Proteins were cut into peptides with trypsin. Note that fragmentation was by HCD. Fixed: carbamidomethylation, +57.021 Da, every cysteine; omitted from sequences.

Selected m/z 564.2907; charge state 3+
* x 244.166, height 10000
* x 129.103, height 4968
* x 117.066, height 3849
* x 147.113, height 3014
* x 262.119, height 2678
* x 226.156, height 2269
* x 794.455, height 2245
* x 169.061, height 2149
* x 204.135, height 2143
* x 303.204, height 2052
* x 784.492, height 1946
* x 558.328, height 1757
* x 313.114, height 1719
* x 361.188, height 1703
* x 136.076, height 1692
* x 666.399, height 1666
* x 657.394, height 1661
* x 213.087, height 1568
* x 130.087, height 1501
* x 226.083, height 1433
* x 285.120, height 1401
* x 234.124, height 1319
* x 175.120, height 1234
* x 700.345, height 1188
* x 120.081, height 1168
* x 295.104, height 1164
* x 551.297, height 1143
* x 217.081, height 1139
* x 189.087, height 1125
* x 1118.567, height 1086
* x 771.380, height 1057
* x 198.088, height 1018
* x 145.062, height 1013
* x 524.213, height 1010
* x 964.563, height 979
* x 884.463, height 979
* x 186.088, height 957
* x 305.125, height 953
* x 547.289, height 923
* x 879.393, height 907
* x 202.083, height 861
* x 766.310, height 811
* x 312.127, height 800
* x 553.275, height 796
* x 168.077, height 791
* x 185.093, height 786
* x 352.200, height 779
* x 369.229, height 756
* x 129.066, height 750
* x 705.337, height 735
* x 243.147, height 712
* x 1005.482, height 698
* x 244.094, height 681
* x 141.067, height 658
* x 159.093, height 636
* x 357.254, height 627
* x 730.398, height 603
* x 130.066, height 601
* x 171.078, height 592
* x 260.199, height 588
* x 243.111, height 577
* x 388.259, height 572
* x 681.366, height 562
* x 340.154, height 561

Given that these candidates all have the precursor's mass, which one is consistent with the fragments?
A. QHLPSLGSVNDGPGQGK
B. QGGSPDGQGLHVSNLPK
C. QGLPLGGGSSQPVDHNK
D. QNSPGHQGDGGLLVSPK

The peptide is QGGSPDGQGLHVSNLPK (B). In terms of matched b and y ions, the counts are 2 for A, 10 for B, 2 for C and 4 for D.

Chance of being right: 0.99
Fragment assignments: y1-H2O = 129.103, y1-NH3 = 130.087, y1 = 147.113, b2-H2O = 168.077, b2-NH3 = 169.061, b2 = 186.088, internal GGS = 202.083, b3-NH3 = 226.083, y2-H2O = 226.156, b3 = 243.111, y2 = 244.166, b4-H2O = 312.127, b4-NH3 = 313.114, y3 = 357.254, b6-H2O = 524.213, y5 = 558.328, y6 = 657.394, y13++ = 681.366, b9-H2O = 766.310, y7 = 794.455, b10-H2O = 879.393, y9 = 964.563